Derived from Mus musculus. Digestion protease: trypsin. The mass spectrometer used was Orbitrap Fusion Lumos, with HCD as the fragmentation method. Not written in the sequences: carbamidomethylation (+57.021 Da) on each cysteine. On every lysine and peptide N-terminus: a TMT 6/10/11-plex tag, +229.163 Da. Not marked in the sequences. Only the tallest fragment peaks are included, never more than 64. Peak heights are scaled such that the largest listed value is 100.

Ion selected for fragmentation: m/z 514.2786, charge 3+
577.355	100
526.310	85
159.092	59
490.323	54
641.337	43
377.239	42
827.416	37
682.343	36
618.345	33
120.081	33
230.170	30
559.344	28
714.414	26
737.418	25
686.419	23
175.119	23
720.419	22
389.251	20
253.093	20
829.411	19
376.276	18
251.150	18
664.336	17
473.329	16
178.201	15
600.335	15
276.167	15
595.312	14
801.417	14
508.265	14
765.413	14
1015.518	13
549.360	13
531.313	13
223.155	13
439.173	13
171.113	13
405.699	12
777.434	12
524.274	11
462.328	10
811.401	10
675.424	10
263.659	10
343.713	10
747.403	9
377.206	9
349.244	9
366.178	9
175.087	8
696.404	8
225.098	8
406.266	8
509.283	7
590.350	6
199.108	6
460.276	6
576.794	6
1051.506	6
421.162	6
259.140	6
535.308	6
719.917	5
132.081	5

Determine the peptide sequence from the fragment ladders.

The neutral mass calculated from the precursor m/z 514.2786 and charge 3+ is 1539.814 Da.

y series, read from the C-terminus, starting from water plus a proton (19.018):
y1 175.119: +156.101 = R
y2 276.167: +101.048 = T
y3 389.251: +113.084 = L/I
y4 526.310: +137.059 = H
y5 641.337: +115.027 = D
y6 827.416: +186.079 = W
y8 1051.506: +224.090 = perhaps H + S (order unknown)
MH+ - last y ion: 489.32 = perhaps F + L/I, after taking off the terminal +229.16 (order unknown)

Here is the b series, read from the N-terminus and starting from a proton (1.007):
b1 377.239: +376.232 = F with the terminal +229.16
b2 490.323: +113.084 = L/I
b3 577.355: +87.032 = S
b4 714.414: +137.059 = H
b6 1015.518: +301.104 = perhaps D + W (order unknown)

Answer: the peptide is FLSHWDHITR, with calculated mass 1539.815 Da. The masses do not tell L from I, so that choice is not read from the ladders.

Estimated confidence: high, 99%
Fragment assignments:
imm. F	120.081
imm. W	159.092
y1	175.119
int(HI-CO)	223.155
int(SH)	225.098
intact tag	230.170
int(HI)	251.150
int(DH)	253.093
y2-NH3	259.140
y4 2+	263.659
y2	276.167
a1	349.244
int(DHI)	366.178
b1	377.239
y3	389.251
y6-NH3 2+	405.699
int(HWD)	439.173
a2	462.328
b2	490.323
b6 2+	508.265
y4-NH3	509.283
y4	526.310
a3	549.360
b3-H2O	559.344
b7 2+	576.794
b3	577.355
y5	641.337
a4	686.419
b4-H2O	696.404
b4	714.414
y6	827.416
b6	1015.518
y8	1051.506